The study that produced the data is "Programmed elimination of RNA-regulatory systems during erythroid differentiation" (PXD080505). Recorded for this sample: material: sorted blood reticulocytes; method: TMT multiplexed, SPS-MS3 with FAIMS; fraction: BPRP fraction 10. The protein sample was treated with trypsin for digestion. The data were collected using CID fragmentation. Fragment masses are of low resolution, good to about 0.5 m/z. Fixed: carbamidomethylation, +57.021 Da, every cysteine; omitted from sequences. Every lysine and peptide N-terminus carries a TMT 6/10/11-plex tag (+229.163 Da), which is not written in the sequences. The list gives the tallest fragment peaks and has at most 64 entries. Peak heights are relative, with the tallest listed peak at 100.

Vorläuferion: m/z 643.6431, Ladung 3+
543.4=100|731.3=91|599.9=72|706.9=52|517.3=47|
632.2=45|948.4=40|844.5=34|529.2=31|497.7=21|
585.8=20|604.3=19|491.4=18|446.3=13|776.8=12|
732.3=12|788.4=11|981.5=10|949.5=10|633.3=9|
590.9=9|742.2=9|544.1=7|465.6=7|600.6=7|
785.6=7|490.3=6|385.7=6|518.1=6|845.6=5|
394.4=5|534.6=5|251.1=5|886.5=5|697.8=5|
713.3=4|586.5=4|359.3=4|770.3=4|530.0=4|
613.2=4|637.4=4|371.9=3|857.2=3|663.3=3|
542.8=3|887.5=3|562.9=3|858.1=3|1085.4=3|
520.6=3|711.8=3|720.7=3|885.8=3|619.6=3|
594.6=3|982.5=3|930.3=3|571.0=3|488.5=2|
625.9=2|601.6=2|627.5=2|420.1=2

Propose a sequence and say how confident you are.
MENPSCHLVDASPSR [near certain, 99%]

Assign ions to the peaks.
y3 (359.3) | y4 (446.3) | b2 (490.3) | y9^2 (491.4) | y5 (517.3) | y5 M+1 (518.1) | b7^2 (543.4) | b8-H2O^2 (590.9) | b8^2 (599.9) | b3 (604.3) | y6 (632.2) | y6 M+1 (633.3) | y12^2 (663.3) | b10^2 (706.9) | y7 (731.3) | y7 M+1 (732.3) | b11^2 (742.2) | b12-H2O^2 (776.8) | b5 (788.4) | y8 (844.5) | y8 M+1 (845.6) | b6 (948.4) | b6 M+1 (949.5) | y9 (981.5) | y9 M+1 (982.5) | b7 (1085.4)

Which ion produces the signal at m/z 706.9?
Ion b10^2 is the peak at m/z 706.9: the first 10 residues (MENPSCHLVD), charge 2+.

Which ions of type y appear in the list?
y3, y4, y5, y6, y7, y8, y9 and y12.

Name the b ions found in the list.
b2, b3, b5, b6, b7, b8, b10 and b11.